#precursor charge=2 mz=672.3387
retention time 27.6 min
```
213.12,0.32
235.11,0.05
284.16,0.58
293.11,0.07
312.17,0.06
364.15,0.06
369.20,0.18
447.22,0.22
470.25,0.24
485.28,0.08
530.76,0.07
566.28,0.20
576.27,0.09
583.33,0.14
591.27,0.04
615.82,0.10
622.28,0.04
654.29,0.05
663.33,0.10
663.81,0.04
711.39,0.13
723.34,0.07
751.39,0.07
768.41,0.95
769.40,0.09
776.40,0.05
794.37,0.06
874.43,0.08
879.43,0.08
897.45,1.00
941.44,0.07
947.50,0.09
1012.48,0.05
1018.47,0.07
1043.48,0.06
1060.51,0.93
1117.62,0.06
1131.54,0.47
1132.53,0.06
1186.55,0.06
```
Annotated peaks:
* 312.17 = y(2) +HR
* 369.20 = y(3) +G
* 470.25 = y(4) +T
* 583.33 = y(5) +L
* 711.39 = y(6) +Q
* 768.41 = y(7) +G
* 897.45 = y(8) +E
* 1060.51 = y(9) +Y
* 530.76 = y(9)++
* 1131.54 = y(10) +A
* 566.28 = y(10)++
* 615.82 = y(11)++ +V
* 213.12 = b(2) +[+42.0106]-AV
* 284.16 = b(3) +A
* 447.22 = b(4) +Y
* 576.27 = b(5) +E
* 874.43 = b(8) +GQL
* 751.39 = y(7)-NH3
* 879.43 = y(8)-H2O
* 1043.48 = y(9)-NH3
* 663.33 = parent-H2O++
* 235.11 = internal-AY
* 293.11 = internal-YE
* 364.15 = internal-AYE
* 1132.53 = y(10) 13C
Putative IDs: {"[+42.0106]-AVAYEGQLTGHR": 0.99}
PTMs: acetylation on the N-terminus; Molecular formula: C58H90N18O19; Calculated monoisotopic mass: 1342.6630 Da; Mass error: -0.1 ppm; Explained intensity: 87%; Bond coverage: 10 of 11; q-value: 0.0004; Protein's organism: Trypanosoma brucei; Precursor neutral mass: 1342.663 Da

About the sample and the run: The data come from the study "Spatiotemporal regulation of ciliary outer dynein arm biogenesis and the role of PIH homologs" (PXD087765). Source species: Trypanosoma brucei. Recorded for this sample: genotype: PIH1D1 RNAi knockdown. Peptides were generated by digestion with trypsin. The instrument used was TripleTOF 5600.